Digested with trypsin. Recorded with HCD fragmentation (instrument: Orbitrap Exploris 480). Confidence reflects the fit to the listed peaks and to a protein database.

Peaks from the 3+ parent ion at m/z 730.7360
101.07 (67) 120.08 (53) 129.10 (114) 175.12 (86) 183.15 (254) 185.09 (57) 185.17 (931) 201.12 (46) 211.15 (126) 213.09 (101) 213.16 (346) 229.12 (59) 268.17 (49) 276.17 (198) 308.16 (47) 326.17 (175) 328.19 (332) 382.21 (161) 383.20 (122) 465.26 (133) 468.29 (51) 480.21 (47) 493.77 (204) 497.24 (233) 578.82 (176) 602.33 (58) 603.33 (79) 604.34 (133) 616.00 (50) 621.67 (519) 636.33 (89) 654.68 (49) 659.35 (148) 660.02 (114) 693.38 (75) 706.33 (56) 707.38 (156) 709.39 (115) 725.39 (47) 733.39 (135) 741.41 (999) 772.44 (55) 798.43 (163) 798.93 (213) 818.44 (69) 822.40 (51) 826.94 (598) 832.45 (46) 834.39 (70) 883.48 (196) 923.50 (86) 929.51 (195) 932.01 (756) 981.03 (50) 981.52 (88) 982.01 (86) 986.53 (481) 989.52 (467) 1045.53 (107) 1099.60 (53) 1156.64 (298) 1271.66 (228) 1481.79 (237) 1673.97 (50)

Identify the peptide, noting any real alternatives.
VIDPLGNPIDGLGPVEAKETR
Reliability: 0.99
Not ruled out: none close

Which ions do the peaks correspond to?
175.12 = y1, 183.15 = int. PL-CO, 185.09 = int. DP-CO, 185.17 = a2, 201.12 = int. ID-CO, 211.15 = int. PL, 213.09 = int. DP, 213.16 = b2, 229.12 = int. ID, 268.17 = int. PLG, 276.17 = y2, 326.17 = int. IDP, 328.19 = b3, 382.21 = int. PLGN, 465.26 = y8++, 493.77 = y9++, 578.82 = y11++, 604.34 = y5, 621.67 = y18+++, 636.33 = y12++, 660.02 = y19+++, 709.39 = b7, 733.39 = y6, 741.41 = y14++, 798.43 = y15++, 798.93 = y15++ isotope, 818.44 = y16-NH3++, 826.94 = y16++, 832.45 = y7, 883.48 = y17++, 923.50 = y18-NH3++, 929.51 = y8, 932.01 = y18++, 981.03 = y19-NH3++, 986.53 = y9, 989.52 = y19++, 1099.60 = y10, 1156.64 = y11, 1271.66 = y12, 1481.79 = y14
Probable co-eluting peptide: MPSAVGYQPTLGTDLGGLQER (3+, m/z 730.70): 602.33 = y5, 659.35 = y6, 706.33 = b7, 772.44 = y7, 1045.53 = y10